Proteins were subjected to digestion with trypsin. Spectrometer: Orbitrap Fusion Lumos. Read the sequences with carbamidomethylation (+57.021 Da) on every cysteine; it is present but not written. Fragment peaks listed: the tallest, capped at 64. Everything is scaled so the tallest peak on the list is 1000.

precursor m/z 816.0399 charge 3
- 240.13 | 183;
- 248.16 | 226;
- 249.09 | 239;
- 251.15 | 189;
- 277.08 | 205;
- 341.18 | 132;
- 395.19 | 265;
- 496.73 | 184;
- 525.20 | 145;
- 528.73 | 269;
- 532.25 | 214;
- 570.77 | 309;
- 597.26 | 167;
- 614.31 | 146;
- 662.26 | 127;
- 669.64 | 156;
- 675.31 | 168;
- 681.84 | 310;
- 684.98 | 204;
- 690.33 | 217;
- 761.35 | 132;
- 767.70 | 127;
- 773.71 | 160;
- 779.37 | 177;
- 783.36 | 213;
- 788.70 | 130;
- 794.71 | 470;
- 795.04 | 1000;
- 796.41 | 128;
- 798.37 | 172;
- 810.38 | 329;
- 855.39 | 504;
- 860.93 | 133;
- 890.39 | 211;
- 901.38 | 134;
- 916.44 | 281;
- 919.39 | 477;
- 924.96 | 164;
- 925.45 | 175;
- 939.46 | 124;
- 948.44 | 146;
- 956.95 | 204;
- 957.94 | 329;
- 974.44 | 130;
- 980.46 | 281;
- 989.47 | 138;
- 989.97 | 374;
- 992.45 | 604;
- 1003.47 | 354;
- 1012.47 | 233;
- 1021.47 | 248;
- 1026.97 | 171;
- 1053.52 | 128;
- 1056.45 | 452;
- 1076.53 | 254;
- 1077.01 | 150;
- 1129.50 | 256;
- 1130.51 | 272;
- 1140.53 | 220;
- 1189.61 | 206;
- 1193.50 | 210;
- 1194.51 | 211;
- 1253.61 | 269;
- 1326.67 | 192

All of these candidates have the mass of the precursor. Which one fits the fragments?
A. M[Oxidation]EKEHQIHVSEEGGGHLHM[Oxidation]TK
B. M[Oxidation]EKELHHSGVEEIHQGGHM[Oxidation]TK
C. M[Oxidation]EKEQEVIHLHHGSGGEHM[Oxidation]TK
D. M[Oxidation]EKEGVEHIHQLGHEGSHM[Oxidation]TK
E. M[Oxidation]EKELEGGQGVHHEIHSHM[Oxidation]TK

C, that is, M[Oxidation]EKEQEVIHLHHGSGGEHM[Oxidation]TK. Counting the matched b and y ions gives 7 for A, 7 for B, 17 for C, 7 for D and 8 for E.

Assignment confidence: 99%
Ions assigned: 248.16 is y_2, 249.09 is a_2, 277.08 is b_2, 341.18 is b_3-CH4SO, 395.19 is y_3, 496.73 is y_10-CH4SO^2+, 528.73 is y_10^2+, 532.25 is y_4, 570.77 is b_9^2+, 597.26 is y_11^2+, 794.71 is precursor-CH4SO^3+, 795.04 is precursor-CH4SO^3+ 13C, 798.37 is y_8-CH4SO, 810.38 is precursor-NH3^3+, 855.39 is y_9-CH4SO, 890.39 is b_7, 901.38 is y_9-H2O, 919.39 is y_9, 924.96 is y_17-CH4SO^2+, 948.44 is y_17-NH3^2+, 956.95 is y_17^2+, 957.94 is b_17^2+, 989.47 is y_18-CH4SO^2+, 992.45 is y_10-CH4SO, 1003.47 is b_8, 1012.47 is y_18-H2O^2+, 1021.47 is y_18^2+, 1056.45 is y_10, 1076.53 is b_9-CH4SO, 1077.01 is y_19-NH3^2+, 1129.50 is y_11-CH4SO, 1130.51 is y_11-CH4SO 13C, 1140.53 is b_9, 1189.61 is b_10-CH4SO, 1193.50 is y_11, 1194.51 is y_11 13C, 1253.61 is b_10, 1326.67 is b_11-CH4SO